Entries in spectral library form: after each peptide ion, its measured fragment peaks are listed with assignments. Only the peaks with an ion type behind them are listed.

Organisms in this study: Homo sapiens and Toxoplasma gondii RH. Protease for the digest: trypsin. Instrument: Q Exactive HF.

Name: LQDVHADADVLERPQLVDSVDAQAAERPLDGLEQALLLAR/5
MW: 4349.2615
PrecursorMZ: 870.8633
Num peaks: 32
359.242 5 y3
472.326 14 y4
585.409 23 y5
593.302 9 b5
656.447 26 y6
664.342 4 b6
761.364 4 b7-H2O
782.961 8 y14^2
784.505 26 y7
844.419 22 b15^2
847.481 8 y15^2
882.999 60 y16^2
900.967 50 b16^2
913.543 16 y8
918.526 81 y17^2
950.498 49 b17^2
965.437 17 b9
974.031 17 y18-NH3^2
981.493 18 b27^3
982.548 48 y18^2
1018.068 27 y19^2
1042.525 47 b19-H2O^2
1051.531 76 b19^2
1075.586 66 y20^2
1083.645 16 y10
1092.053 17 b20-H2O^2
1101.058 7 b20^2
1108.891 100 b31^3
1146.582 50 b32^3
1158.573 61 b21^2
1194.098 20 b22^2
1229.648 9 y34^3
Certainty: confident

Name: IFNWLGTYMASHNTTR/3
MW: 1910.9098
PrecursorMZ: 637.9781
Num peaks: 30
120.081 7 immonium F
136.076 5 immonium Y
159.092 7 immonium W
175.120 5 y1
233.165 9 a2
261.160 4 b2
273.136 6 internal NW-CO
301.129 3 internal NW
375.203 5 b3
414.216 3 internal NWL
491.258 8 y4
540.746 6 y9^2
591.274 4 y10^2
610.780 3 y11-H2O^2
611.280 5 y5-NH3
619.789 15 y11^2
628.320 11 y5
632.308 3 precursor-NH3^3
667.313 4 y12-H2O^2
676.329 11 y12^2
715.349 35 y6
760.847 9 y13-NH3^2
769.372 6 y13^2
786.387 52 y7
917.429 62 y8
1080.487 48 y9
1181.538 20 y10
1220.542 17 y11-H2O
1238.565 100 y11
1351.641 30 y12
Certainty: confident

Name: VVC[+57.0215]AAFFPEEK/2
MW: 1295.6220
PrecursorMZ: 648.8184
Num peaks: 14
120.081 5 immonium F
129.103 10 y1-H2O
147.113 5 y1
171.150 12 a2
258.147 6 y2-H2O
276.157 8 y2
303.113 13 internal C[+57.0215]AA
356.146 10 internal PEE
359.174 10 b3
502.252 100 y4
796.389 37 y6
867.425 67 y7
938.463 62 y8
1098.499 60 y9
Certainty: confident

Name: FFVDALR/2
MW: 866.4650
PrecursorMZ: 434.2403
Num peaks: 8
120.081 100 immonium F
158.092 6 y1-NH3
175.119 28 y1
267.150 12 a2
288.205 5 y2
359.240 20 y3
474.268 25 y4
573.337 70 y5
Certainty: confident